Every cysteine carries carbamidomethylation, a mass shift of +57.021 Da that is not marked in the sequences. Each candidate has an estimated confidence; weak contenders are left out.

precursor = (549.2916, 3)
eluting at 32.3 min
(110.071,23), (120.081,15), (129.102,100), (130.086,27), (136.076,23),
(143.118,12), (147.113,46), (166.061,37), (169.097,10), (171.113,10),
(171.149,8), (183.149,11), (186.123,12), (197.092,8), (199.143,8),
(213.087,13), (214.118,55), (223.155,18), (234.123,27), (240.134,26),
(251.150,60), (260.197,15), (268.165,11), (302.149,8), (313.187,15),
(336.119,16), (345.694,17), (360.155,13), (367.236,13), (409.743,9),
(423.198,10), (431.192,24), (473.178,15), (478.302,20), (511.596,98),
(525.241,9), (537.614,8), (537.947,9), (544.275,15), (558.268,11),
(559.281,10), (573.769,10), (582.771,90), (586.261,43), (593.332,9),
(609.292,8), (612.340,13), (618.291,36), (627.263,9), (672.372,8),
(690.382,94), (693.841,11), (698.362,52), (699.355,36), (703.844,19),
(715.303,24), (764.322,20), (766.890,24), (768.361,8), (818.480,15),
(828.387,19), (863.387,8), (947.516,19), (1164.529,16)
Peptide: IHGDYIEKPDFALK (0.99)
Molecular formula: C77H116N18O22; Mass error: +1.1 ppm; Intensity explained: 60%; Residues whose order the peaks leave open: G3-D4, F11-A12
Fragment matches:
- y_1, 147.11
- y_2, 260.20
- y_4, 478.30
- y_5, 593.33
- y_6, 690.38
- y_6^2, 345.69
- y_7, 818.48
- y_7^2, 409.74
- y_8, 947.52
- y_10^2, 612.34
- y_12^2, 698.36
- y_13^2, 766.89
- y_13^3, 511.60
- b_2, 251.15
- b_4, 423.20
- b_5, 586.26
- b_7, 828.39
- b_12^2, 693.84
- y_1-H2O, 129.10
- y_1-NH3, 130.09
- y_6-H2O, 672.37
- a_2, 223.16
- a_5, 558.27
- internal-PD, 213.09
- internal-GDY, 336.12
- internal-PDF, 360.16
- internal-PDFA, 431.19
- internal-HGDY, 473.18
- internal-PDFAL, 544.28
- immonium H, 110.07
- immonium F, 120.08
- immonium Y, 136.08

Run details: Experimental condition: run type: standard. Fragment ions were generated by HCD. The peptides are synthetic standards.